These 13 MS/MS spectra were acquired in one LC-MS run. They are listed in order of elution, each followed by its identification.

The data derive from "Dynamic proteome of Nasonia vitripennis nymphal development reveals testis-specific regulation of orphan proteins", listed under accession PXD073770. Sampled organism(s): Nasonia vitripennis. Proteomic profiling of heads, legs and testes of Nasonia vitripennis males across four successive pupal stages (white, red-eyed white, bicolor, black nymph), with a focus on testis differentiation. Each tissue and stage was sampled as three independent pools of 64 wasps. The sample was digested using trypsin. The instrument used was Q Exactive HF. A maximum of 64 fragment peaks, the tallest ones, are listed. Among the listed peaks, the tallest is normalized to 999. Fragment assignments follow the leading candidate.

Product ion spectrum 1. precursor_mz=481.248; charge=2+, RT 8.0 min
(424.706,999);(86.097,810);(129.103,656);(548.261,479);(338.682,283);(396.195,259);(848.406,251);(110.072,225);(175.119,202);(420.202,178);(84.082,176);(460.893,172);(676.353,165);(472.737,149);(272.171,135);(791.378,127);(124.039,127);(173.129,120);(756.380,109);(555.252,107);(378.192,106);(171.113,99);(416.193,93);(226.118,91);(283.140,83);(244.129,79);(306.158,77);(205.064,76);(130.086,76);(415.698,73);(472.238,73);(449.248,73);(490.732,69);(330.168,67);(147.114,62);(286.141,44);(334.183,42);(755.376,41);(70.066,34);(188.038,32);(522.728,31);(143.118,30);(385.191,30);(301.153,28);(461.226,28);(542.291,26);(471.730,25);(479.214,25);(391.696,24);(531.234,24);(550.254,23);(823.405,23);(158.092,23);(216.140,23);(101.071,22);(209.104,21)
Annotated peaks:
| m/z | ion |
|---|---|
| 175.119 | y1 +R |
| 306.158 | y2 +M |
| 420.202 | y3 +N |
| 548.261 | y4 +Q |
| 676.353 | y5 +K |
| 338.682 | y5 2+ |
| 791.378 | y6 +D |
| 396.195 | y6 2+ |
| 848.406 | y7 +G |
| 424.706 | y7 2+ |
| 171.113 | b2 +IG |
| 286.141 | b3 +D |
| 542.291 | b5 +KQ |
| 158.092 | y1-NH3 |
| 531.234 | y4-NH3 |
| 330.168 | y5-NH3 2+ |
| 415.698 | y7-H2O 2+ |
| 416.193 | y7-NH3 2+ |
| 385.191 | b7-H2O 2+ |
| 143.118 | a2 |
| 472.238 | precursor-H2O 2+ |
| 472.737 | precursor-NH3 2+ |
| 244.129 | internal DK |
| 301.153 | internal GDK |
| 84.082 | imm K-NH3 |
| 86.097 | imm L/I |
| 101.071 | imm Q |
Interpretation: IGDKQNMR
Assignment confidence: very high
Protein: Uncharacterized protein (100121988, A0A7M7ISY5) | Residues: 235-242

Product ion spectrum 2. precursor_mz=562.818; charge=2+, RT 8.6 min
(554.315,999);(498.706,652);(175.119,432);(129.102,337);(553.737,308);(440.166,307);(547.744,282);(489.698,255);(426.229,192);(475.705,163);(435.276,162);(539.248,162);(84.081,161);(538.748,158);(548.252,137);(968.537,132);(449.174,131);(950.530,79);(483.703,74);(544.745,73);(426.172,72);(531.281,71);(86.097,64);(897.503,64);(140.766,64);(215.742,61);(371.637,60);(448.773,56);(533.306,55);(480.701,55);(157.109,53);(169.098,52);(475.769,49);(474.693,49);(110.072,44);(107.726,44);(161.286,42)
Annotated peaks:
| m/z | ion |
|---|---|
| 175.119 | y1 +R |
| 897.503 | y8 |
| 968.537 | y9 +A |
| 426.229 | b8 2+ |
| 950.530 | b9 +V |
| 475.769 | b9 2+ |
| 157.109 | y1-H2O |
| 554.315 | precursor-NH3 2+ |
| 86.097 | imm L/I |
| 110.072 | imm H |
Interpretation: RALSASHQVR
Assignment confidence: high
Protein: Delta-aminolevulinic acid dehydratase (100120866, A0A7M7G5S9) | Residues: 603-612

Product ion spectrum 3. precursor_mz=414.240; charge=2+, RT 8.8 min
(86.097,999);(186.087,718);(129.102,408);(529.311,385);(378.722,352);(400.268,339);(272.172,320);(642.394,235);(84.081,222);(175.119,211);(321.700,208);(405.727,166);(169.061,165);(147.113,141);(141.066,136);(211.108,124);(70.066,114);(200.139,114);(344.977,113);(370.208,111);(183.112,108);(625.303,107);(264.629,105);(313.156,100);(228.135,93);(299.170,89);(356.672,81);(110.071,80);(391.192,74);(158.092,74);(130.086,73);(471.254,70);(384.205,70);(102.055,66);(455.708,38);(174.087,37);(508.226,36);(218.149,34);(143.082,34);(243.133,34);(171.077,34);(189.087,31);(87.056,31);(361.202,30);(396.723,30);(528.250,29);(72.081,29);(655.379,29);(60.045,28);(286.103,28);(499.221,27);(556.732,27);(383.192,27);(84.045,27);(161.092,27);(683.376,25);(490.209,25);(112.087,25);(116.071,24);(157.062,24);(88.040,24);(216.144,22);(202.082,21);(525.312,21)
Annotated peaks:
| m/z | ion |
|---|---|
| 175.119 | y1 +R |
| 272.172 | y2 +P |
| 400.268 | y3 +K |
| 529.311 | y4 +E |
| 642.394 | y5 +L |
| 321.700 | y5 2+ |
| 378.722 | y6 2+ +N |
| 186.087 | b2 +AN |
| 299.170 | b3 +L |
| 370.208 | y6-NH3 2+ |
| 169.061 | b2-NH3 |
| 158.092 | a2 |
| 405.727 | precursor-NH3 2+ |
| 200.139 | internal NL-CO |
| 228.135 | internal NL |
| 243.133 | internal LE |
| 70.066 | imm P |
| 84.045 | imm E-H2O |
| 84.081 | imm K-NH3 |
| 86.097 | imm L/I |
| 87.056 | imm N |
| 102.055 | imm E |
| 112.087 | imm R-NH3 |
Interpretation: ANLEKPR
Assignment confidence: very high

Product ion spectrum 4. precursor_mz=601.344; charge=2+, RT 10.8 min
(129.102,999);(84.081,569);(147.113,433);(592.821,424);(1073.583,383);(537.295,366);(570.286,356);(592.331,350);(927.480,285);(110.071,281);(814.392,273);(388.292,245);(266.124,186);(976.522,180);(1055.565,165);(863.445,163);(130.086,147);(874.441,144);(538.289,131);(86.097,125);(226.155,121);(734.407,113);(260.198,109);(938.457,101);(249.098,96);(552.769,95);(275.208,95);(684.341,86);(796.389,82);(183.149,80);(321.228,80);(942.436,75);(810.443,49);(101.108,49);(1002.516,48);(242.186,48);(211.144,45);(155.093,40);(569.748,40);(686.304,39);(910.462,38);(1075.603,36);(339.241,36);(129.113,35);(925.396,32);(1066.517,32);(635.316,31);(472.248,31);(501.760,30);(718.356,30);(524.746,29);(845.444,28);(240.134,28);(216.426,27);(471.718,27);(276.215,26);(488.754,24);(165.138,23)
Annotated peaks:
| m/z | ion |
|---|---|
| 147.113 | y1 +K |
| 275.208 | y2 +K |
| 388.292 | y3 +L |
| 1073.583 | y9 |
| 537.295 | y9 2+ |
| 814.392 | b7 |
| 927.480 | b8 +L |
| 1055.565 | b9 +K |
| 129.102 | y1-H2O |
| 130.086 | y1-NH3 |
| 240.134 | b2-H2O |
| 796.389 | b7-H2O |
| 101.108 | a1 |
| 592.331 | precursor-H2O 2+ |
| 242.186 | internal LK |
| 84.081 | imm K-NH3 |
| 86.097 | imm L/I |
Interpretation: KEEAVQELKK
Assignment confidence: high
Protein: Uncharacterized protein (A0A7M7QHP4) | Residues: 984-993

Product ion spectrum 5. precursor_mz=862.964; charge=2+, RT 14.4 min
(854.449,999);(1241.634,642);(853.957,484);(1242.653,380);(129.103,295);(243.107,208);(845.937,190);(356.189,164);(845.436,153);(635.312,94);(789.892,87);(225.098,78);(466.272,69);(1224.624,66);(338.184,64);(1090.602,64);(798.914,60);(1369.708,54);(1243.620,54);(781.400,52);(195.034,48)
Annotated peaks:
| m/z | ion |
|---|---|
| 635.312 | y5 |
| 1241.634 | y10 |
| 1369.708 | y11 +K |
| 798.914 | y13 2+ +NI |
| 243.107 | b2 +QN |
| 356.189 | b3 +I |
| 1090.602 | b9 |
| 789.892 | b13 2+ |
| 129.103 | y1-H2O |
| 1224.624 | y10-NH3 |
| 225.098 | b2-H2O |
| 338.184 | b3-H2O |
| 466.272 | b4-H2O |
| 781.400 | b13-NH3 2+ |
| 853.957 | precursor-H2O 2+ |
| 854.449 | precursor-NH3 2+ |
Interpretation: QNIKPQRPQPYNNK
Assignment confidence: high

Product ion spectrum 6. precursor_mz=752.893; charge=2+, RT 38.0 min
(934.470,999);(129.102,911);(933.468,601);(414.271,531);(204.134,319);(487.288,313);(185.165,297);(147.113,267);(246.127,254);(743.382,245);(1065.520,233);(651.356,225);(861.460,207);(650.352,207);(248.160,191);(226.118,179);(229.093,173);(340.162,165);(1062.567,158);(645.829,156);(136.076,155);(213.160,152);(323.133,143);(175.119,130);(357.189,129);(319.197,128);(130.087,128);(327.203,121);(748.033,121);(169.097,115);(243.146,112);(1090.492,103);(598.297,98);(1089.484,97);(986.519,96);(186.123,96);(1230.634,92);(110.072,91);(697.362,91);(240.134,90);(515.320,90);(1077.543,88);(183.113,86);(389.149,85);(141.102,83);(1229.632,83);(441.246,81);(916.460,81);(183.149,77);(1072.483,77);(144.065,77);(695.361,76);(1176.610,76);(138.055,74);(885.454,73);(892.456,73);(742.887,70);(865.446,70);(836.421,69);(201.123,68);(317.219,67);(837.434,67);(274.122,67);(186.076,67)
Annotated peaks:
| m/z | ion |
|---|---|
| 147.113 | y1 +K |
| 650.352 | y5 |
| 861.460 | y7 +PN |
| 1077.543 | y9 +TD |
| 129.102 | y1-H2O |
| 130.087 | y1-NH3 |
Interpretation: LNSLTDPNAEFRK
Assignment confidence: high
Other candidates: LSNLTDPNAEFRK [very low]
The peaks leave doubt about the order of one residue pair.

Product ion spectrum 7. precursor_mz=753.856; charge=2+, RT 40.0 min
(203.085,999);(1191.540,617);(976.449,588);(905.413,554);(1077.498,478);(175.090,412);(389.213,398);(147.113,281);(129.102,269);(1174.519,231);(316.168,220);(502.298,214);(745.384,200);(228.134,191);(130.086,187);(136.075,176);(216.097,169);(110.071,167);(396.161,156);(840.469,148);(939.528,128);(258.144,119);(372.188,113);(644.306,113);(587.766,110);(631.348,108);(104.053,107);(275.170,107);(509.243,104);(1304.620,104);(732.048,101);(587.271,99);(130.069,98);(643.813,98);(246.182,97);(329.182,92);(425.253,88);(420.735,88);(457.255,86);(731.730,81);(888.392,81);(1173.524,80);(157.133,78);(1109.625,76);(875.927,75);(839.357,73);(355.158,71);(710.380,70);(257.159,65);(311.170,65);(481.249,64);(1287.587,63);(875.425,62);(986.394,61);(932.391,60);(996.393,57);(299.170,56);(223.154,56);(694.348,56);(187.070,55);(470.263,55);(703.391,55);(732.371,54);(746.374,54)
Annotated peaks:
| m/z | ion |
|---|---|
| 147.113 | y1 +K |
| 275.170 | y2 +Q |
| 389.213 | y3 +N |
| 502.298 | y4 +L |
| 745.384 | y6 +NE |
| 905.413 | y7 +C[Carbamidomethyl] |
| 976.449 | y8 +A |
| 1077.498 | y9 +T |
| 1191.540 | y10 +N |
| 1304.620 | y11 +I |
| 203.085 | b2 +MA |
| 316.168 | b3 +I |
| 129.102 | y1-H2O |
| 130.086 | y1-NH3 |
| 257.159 | y2-H2O |
| 258.144 | y2-NH3 |
| 372.188 | y3-NH3 |
| 888.392 | y7-NH3 |
| 1173.524 | y10-H2O |
| 1174.519 | y10-NH3 |
| 587.271 | y10-H2O 2+ |
| 587.766 | y10-NH3 2+ |
| 1287.587 | y11-NH3 |
| 643.813 | y11-H2O 2+ |
| 644.306 | y11-NH3 2+ |
| 175.090 | a2 |
| 216.097 | internal NT |
| 228.134 | internal IN |
| 299.170 | internal AIN |
| 311.170 | internal INT-H2O |
| 329.182 | internal INT |
| 104.053 | imm M |
Interpretation: MAINTAC[Carbamidomethyl]NELNQK
Assignment confidence: very high
Protein: Ubiquitin-like modifier-activating enzyme 5 (100116228, A0A7M7IU94) | Residues: 179-191

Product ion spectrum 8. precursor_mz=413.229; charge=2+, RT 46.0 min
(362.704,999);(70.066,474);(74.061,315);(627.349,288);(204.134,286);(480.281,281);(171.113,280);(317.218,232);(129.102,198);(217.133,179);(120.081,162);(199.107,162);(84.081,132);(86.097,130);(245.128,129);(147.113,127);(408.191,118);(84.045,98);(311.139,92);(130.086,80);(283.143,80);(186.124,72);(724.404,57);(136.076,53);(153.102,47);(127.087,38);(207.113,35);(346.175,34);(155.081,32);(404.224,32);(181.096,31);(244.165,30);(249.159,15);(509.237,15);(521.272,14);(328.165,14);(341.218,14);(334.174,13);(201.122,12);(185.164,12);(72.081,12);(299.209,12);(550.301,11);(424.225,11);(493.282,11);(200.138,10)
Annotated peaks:
| m/z | ion |
|---|---|
| 147.113 | y1 +K |
| 204.134 | y2 +G |
| 317.218 | y3 +L |
| 480.281 | y4 +Y |
| 627.349 | y5 +F |
| 724.404 | y6 +P |
| 362.704 | y6 2+ |
| 199.107 | b2 +TP |
| 346.175 | b3 +F |
| 509.237 | b4 +Y |
| 129.102 | y1-H2O |
| 130.086 | y1-NH3 |
| 186.124 | y2-H2O |
| 299.209 | y3-H2O |
| 181.096 | b2-H2O |
| 328.165 | b3-H2O |
| 74.061 | a1 |
| 171.113 | a2 |
| 404.224 | precursor-H2O 2+ |
| 217.133 | internal PF-CO |
| 245.128 | internal PF |
| 283.143 | internal FY-CO |
| 311.139 | internal FY |
| 334.174 | internal YLG |
| 408.191 | internal PFY |
| 424.225 | internal FYL |
| 521.272 | internal PFYL |
| 70.066 | imm P |
| 84.081 | imm K-NH3 |
| 86.097 | imm L/I |
| 120.081 | imm F |
| 136.076 | imm Y |
Interpretation: TPFYLGK
Assignment confidence: very high
Protein: glutathione transferase (100116992, K7J2N2) | Residues: 125-131

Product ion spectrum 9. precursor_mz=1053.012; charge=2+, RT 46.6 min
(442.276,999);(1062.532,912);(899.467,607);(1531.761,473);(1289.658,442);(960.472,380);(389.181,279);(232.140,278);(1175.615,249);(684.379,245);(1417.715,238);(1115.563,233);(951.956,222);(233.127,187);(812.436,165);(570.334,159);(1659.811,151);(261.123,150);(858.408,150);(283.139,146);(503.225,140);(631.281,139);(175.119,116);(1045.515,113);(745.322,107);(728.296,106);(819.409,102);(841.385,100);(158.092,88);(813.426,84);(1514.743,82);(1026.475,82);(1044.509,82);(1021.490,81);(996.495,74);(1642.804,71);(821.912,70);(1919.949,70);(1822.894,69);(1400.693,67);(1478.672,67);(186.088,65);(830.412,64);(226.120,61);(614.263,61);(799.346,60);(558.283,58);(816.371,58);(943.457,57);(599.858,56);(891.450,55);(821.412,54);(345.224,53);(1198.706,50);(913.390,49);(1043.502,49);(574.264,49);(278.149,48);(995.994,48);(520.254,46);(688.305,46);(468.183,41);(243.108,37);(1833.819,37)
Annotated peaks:
| m/z | ion |
|---|---|
| 175.119 | y1 +R |
| 232.140 | y2 +G |
| 345.224 | y3 +L |
| 442.276 | y4 +P |
| 570.334 | y5 +Q |
| 684.379 | y6 +N |
| 812.436 | y7 +Q |
| 899.467 | y8 +S |
| 1062.532 | y9 +Y |
| 1175.615 | y10 +I |
| 1289.658 | y11 +N |
| 1417.715 | y12 +Q |
| 1531.761 | y13 +N |
| 1659.811 | y14 +Q |
| 830.412 | y14 2+ |
| 1822.894 | y15 +Y |
| 1919.949 | y16 +P |
| 960.472 | y16 2+ |
| 995.994 | y17 2+ +A |
| 186.088 | b2 +NA |
| 283.139 | b3 +P |
| 574.264 | b5 +YQ |
| 688.305 | b6 +N |
| 816.371 | b7 +Q |
| 1045.515 | y9-NH3 |
| 1400.693 | y12-NH3 |
| 1514.743 | y13-NH3 |
| 1642.804 | y14-NH3 |
| 821.412 | y14-H2O 2+ |
| 951.956 | y16-NH3 2+ |
| 158.092 | a2 |
| 226.120 | internal QP |
| 233.127 | internal PY-CO |
| 243.108 | internal QN |
| 261.123 | internal PY |
| 389.181 | internal PYQ |
| 503.225 | internal PYQN |
| 631.281 | internal PYQNQ |
| 745.322 | internal PYQNQN |
| 821.912 | y14-H2O 2+ iso1 |
| 996.495 | y17 2+ iso1 |
Interpretation: NAPYQNQNIYSQNQPLGR
Assignment confidence: very high

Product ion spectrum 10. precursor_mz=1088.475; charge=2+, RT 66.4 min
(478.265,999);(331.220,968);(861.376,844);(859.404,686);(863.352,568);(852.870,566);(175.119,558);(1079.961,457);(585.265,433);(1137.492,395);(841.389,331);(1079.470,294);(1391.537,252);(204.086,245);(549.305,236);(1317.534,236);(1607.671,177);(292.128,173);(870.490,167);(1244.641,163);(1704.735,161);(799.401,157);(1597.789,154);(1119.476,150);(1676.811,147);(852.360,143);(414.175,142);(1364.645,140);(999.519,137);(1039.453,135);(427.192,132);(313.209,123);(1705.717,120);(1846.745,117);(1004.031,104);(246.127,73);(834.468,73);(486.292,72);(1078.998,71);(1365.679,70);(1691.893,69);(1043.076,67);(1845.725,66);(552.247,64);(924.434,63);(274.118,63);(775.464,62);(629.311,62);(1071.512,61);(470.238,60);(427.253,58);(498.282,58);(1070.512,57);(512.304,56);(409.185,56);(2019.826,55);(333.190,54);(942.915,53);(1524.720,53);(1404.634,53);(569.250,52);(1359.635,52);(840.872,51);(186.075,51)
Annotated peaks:
| m/z | ion |
|---|---|
| 175.119 | y1 +R |
| 331.220 | y2 +R |
| 859.404 | y6 |
| 1137.492 | y8 +YD |
| 569.250 | y8 2+ |
| 861.376 | y13 2+ |
| 942.915 | y14 2+ +Y |
| 292.128 | b3 +FGS |
| 552.247 | b5 +YP |
| 1039.453 | b9 |
| 1317.534 | b11 +YD |
| 1845.725 | b15 |
| 313.209 | y2-H2O |
| 841.389 | y6-H2O |
| 1119.476 | y8-H2O |
| 1607.671 | y12-NH3 |
| 1704.735 | y13-NH3 |
| 852.870 | y13-NH3 2+ |
| 274.118 | b3-H2O |
| 1079.470 | precursor-H2O 2+ |
| 1079.961 | precursor-NH3 2+ |
| 470.238 | internal PPFQ |
| 585.265 | internal PPFQD |
Interpretation: FGSYPPFQDYDSYYDRR
Assignment confidence: very high

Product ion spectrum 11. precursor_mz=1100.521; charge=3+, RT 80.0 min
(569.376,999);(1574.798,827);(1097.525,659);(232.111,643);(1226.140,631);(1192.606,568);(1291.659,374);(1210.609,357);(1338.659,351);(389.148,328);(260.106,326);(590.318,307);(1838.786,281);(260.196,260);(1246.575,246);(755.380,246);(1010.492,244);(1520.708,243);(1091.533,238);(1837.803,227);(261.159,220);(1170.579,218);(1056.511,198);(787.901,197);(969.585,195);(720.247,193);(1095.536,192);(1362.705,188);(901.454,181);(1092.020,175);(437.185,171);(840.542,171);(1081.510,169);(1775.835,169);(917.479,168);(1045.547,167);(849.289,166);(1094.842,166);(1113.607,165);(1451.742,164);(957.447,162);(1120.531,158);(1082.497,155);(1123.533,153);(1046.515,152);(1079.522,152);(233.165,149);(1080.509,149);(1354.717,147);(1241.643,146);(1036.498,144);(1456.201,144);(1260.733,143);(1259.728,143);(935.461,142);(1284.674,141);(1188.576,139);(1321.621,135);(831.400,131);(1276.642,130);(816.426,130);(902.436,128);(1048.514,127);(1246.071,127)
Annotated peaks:
| m/z | ion |
|---|---|
| 260.196 | y2 +LK |
| 590.318 | y5 +SQD |
| 1010.492 | y8 +C[Carbamidomethyl]FI |
| 1097.525 | y9 +S |
| 1210.609 | y10 +L |
| 1338.659 | y11 +Q |
| 1451.742 | y12 +L |
| 1226.140 | y21 2+ |
| 1456.201 | y25 2+ |
| 260.106 | b2 +C[Carbamidomethyl]V |
| 389.148 | b3 +E |
| 720.247 | b6 +SED |
| 849.289 | b7 +E |
| 1079.522 | y9-H2O |
| 1192.606 | y10-H2O |
| 232.111 | a2 |
| 1094.842 | precursor-NH3 3+ |
| 233.165 | internal FL-CO |
| 261.159 | internal FL |
Interpretation: C[Carbamidomethyl]VESEDEPPTKGKEDFLQLSC[Carbamidomethyl]FISQDLK
Assignment confidence: high

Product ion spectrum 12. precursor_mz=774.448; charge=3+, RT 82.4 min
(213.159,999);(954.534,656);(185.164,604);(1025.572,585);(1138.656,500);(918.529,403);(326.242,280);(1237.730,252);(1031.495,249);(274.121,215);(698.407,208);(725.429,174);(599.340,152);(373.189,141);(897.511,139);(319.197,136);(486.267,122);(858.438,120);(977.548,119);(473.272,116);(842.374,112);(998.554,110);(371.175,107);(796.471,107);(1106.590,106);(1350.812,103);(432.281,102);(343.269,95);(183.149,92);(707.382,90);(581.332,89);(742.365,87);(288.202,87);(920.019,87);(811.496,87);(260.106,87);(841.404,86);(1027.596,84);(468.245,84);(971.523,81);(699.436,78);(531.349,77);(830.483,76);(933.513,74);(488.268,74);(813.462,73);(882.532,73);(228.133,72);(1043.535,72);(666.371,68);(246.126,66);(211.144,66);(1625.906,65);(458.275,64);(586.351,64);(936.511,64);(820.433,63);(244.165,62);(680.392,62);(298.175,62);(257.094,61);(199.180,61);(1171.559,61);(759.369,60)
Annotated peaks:
| m/z | ion |
|---|---|
| 319.197 | y3 +TAK |
| 432.281 | y4 +I |
| 531.349 | y5 +V |
| 725.429 | y7 +GH |
| 796.471 | y8 +A |
| 897.511 | y9 +T |
| 954.534 | y10 +G |
| 1025.572 | y11 +A |
| 1138.656 | y12 +I |
| 1237.730 | y13 +V |
| 1350.812 | y14 +L |
| 1625.906 | y17 +SST |
| 813.462 | y17 2+ |
| 918.529 | y19 2+ +PL |
| 998.554 | y20 2+ +C[Carbamidomethyl] |
| 213.159 | b2 +VL |
| 326.242 | b3 +L |
| 486.267 | b4 +C[Carbamidomethyl] |
| 971.523 | b9 |
| 185.164 | a2 |
| 183.149 | internal PL-CO |
| 211.144 | internal PL |
| 246.126 | internal LC[Carbamidomethyl]-CO |
| 274.121 | internal LC[Carbamidomethyl] |
| 298.175 | internal PLS |
| 371.175 | internal LC[Carbamidomethyl]P |
| 599.340 | internal PLSSTL |
Interpretation: VLLC[Carbamidomethyl]PLSSTLVIAGTAGHVITAK
Assignment confidence: very high
Probably mixed in: LAMQEFMILPTGAK/2 at m/z 775.41, with y5 473.272, y6 586.351, y7 699.436, y8 830.483, y9 977.548, y10 1106.590

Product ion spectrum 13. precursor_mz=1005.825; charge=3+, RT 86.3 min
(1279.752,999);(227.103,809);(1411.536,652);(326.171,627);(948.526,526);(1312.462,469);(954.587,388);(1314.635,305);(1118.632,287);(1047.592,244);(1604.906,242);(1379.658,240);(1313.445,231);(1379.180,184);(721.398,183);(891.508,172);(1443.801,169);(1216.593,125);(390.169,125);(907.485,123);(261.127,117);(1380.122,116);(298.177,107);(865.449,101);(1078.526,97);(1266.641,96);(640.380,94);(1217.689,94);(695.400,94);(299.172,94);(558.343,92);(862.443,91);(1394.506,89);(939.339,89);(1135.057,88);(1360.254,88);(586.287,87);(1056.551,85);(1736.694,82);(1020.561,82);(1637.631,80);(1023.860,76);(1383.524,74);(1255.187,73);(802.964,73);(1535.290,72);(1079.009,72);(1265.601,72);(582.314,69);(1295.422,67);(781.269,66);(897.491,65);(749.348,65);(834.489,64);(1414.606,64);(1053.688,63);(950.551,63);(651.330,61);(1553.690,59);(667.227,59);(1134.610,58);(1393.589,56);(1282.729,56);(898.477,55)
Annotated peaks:
| m/z | ion |
|---|---|
| 954.587 | y8 |
| 1279.752 | y11 +PEV |
| 640.380 | y11 2+ |
| 1604.906 | y14 +PEV |
| 802.964 | y14 2+ |
| 667.227 | b6 |
| 781.269 | b7 +N |
| 939.339 | b9 +GT |
| 1312.462 | b13 |
| 1411.536 | b14 +V |
| 1637.631 | b16 +PE |
| 1736.694 | b17 +V |
| 1295.422 | b13-NH3 |
| 1394.506 | b14-NH3 |
| 326.171 | internal VPE |
| 582.314 | internal PEIEL |
| 651.330 | internal PEVPEV |
| 695.400 | internal PEIELI |
Interpretation: [Acetyl]-ADDGHENGTSNGDVPEVPEVPEIELIIK
Assignment confidence: high
Protein: CLIC N-terminal domain-containing protein (100116483, A0A7M7G2X0) | Residues: 2-29